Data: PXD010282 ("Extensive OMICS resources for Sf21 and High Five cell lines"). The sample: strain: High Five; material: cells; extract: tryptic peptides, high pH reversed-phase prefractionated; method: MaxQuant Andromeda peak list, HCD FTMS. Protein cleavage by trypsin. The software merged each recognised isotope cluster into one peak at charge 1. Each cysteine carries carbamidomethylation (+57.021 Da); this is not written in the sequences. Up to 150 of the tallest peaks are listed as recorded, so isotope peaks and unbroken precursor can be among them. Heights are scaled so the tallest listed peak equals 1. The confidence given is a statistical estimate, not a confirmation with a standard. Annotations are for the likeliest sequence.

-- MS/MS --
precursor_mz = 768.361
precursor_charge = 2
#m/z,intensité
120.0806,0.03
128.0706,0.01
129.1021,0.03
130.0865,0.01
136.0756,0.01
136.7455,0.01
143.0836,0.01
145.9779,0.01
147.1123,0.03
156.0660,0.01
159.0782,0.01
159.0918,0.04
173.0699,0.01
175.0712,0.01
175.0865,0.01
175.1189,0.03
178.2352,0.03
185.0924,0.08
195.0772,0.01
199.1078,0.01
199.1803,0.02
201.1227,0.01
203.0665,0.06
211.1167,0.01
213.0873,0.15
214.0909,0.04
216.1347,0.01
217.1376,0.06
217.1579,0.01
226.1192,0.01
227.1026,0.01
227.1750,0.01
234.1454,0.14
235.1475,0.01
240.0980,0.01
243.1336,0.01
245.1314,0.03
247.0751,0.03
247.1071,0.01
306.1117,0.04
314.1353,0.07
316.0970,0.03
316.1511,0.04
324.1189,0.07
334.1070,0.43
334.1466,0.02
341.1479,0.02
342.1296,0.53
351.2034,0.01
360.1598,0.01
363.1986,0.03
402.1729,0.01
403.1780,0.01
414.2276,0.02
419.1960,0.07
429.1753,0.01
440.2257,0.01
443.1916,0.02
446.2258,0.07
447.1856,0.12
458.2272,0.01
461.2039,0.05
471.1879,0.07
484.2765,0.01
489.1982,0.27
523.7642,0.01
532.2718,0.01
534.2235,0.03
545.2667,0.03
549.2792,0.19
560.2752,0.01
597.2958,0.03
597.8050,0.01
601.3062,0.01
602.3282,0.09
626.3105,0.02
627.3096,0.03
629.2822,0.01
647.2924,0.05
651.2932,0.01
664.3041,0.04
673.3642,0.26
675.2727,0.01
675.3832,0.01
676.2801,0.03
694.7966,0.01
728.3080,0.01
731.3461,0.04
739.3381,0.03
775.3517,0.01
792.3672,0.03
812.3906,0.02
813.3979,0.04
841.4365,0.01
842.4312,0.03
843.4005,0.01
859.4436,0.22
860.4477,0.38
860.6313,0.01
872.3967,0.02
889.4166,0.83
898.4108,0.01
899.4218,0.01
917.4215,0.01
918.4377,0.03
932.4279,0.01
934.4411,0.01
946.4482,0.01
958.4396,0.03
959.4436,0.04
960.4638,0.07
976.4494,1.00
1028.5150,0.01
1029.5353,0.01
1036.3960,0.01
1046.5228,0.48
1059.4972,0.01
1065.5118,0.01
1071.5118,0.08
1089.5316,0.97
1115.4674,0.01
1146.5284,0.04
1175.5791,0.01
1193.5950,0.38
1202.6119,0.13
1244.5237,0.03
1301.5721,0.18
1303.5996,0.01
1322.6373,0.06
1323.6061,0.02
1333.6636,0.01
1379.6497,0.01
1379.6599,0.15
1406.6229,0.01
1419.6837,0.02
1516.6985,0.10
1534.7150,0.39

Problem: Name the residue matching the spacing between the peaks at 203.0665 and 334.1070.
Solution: Difference 131.0405, in line with methionine (M) (residue mass 131.0405).

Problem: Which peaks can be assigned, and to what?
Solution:
159.0918,immonium W
175.0712,a2
175.1189,y1
185.0924,SP internal
199.1803,IL-CO internal
201.1227,LS internal
203.0665,b2
217.1376,MI-CO internal
226.1192,PQ internal
227.1750,IL internal
245.1314,MI internal
247.0751,DM internal
306.1117,a3
316.0970,b3-H2O
334.1070,b3
341.1479,PQD internal
360.1598,DMI internal
363.1986,y3
545.2667,y9 2+
549.2792,y4
560.2752,b5
664.3041,y5
792.3672,y6
872.3967,y7-NH3
889.4166,y7
958.4396,y8-H2O
976.4494,y8
1071.5118,y9-H2O
1089.5316,y9
1202.6119,y10
1333.6636,y11

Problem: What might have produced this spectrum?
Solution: SDMILSPQDWTSR
Estimated confidence: 99%
Other contenders: -

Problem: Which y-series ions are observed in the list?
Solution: y1, y3, y4, y5, y6, y7, y8, y9, y10 and y11.